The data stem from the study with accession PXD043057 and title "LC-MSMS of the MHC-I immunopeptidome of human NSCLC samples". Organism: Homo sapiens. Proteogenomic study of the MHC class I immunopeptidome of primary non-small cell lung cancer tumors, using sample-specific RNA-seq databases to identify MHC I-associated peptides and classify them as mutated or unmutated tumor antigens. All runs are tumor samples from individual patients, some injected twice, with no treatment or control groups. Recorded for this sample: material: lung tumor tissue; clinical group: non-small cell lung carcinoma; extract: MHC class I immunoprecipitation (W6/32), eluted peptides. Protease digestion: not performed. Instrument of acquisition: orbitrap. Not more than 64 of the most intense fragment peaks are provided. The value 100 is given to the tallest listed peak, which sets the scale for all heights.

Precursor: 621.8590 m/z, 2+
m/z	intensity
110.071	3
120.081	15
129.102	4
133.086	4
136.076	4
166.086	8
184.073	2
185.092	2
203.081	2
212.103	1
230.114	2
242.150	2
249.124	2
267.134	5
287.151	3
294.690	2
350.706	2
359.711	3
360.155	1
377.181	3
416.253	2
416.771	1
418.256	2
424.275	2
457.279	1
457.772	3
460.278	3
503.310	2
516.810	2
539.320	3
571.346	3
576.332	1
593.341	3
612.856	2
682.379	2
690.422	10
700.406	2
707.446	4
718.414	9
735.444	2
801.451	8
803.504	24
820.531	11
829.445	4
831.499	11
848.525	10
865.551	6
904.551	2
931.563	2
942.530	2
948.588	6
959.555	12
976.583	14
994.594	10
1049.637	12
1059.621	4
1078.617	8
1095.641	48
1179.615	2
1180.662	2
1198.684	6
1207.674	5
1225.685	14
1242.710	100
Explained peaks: Imm-F 120.081, y1 166.086, y2-H2O 249.124, y2 267.134, b2-NH3 287.151, b4++ 294.690, b5-NH3++ 359.711, y3-H2O 377.181, b6-NH3++ 416.253, b3 460.278, b8++ 539.320, b4-NH3 571.346, p-H2O++ 612.856, a5 707.446, b5-NH3 718.414, b5 735.444, a6 820.531, b6-NH3 831.499, b6 848.525, a7 948.588, b7-NH3 959.555, b7 976.583, b8-H2O 1059.621, y8-NH3 1078.617, y8 1095.641, p 1242.710
Match: FRRKFIQTF
Confidence in the match: 99%
PTMs: none | Molecular formula: C60H91N17O12 | Precursor error: +0.1 ppm | Bonds covered: 7 of 8 | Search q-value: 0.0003 | Taxon: Homo sapiens | Order not shown by the fragments: none